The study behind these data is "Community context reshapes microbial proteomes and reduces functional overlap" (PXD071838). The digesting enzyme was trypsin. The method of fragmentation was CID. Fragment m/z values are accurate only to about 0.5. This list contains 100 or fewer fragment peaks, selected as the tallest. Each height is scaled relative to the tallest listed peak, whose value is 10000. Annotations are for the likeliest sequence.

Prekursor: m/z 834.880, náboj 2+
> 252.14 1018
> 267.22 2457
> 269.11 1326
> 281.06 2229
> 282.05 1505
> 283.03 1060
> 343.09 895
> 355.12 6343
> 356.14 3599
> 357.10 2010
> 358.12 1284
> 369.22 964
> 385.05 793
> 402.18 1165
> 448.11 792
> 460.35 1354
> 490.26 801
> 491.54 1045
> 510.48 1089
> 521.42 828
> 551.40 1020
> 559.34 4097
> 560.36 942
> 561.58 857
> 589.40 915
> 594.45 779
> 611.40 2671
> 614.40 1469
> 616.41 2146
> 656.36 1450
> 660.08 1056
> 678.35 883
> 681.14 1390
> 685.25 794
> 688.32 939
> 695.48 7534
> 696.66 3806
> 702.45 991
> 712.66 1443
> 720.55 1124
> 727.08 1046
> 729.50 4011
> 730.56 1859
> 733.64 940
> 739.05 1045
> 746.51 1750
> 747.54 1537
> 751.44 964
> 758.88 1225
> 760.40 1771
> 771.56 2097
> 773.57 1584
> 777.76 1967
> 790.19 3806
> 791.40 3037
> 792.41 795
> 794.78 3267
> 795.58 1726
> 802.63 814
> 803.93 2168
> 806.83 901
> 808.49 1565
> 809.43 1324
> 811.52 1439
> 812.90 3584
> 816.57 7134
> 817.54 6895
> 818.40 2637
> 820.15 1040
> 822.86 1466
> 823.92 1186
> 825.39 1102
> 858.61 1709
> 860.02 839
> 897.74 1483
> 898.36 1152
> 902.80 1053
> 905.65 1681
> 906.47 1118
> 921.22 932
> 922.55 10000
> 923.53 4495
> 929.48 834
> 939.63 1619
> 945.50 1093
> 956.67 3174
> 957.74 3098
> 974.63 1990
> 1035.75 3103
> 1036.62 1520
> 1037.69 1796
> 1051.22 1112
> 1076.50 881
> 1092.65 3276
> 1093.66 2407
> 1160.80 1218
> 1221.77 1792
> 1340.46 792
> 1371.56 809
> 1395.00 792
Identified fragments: y8 = 922.55, y6 = 695.48, y8 iso1 = 923.53, b5-H2O = 559.34, b7-H2O = 729.50, y6 iso1 = 696.66, y10 = 1092.65, y9 = 1035.75, y11^2 = 611.40, y10 iso1 = 1093.66, b6-H2O = 616.41, b9 = 974.63, b7-H2O iso1 = 730.56, y11 = 1221.77, y7 = 808.49, y9 iso1 = 1036.62, y6-NH3 = 678.35, b4 = 448.11, y5 = 594.45
Proposed peptide: EFGNEGINITDM(+15.99)ANK - 0.99
Modified residues: oxidation on M12
Monoisotopic mass: 1667.7461 Da
Intensity explained: 31%
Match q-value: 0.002
Organism: Butyrivibrio fibrisolvens
Neutral mass: 1667.745 Da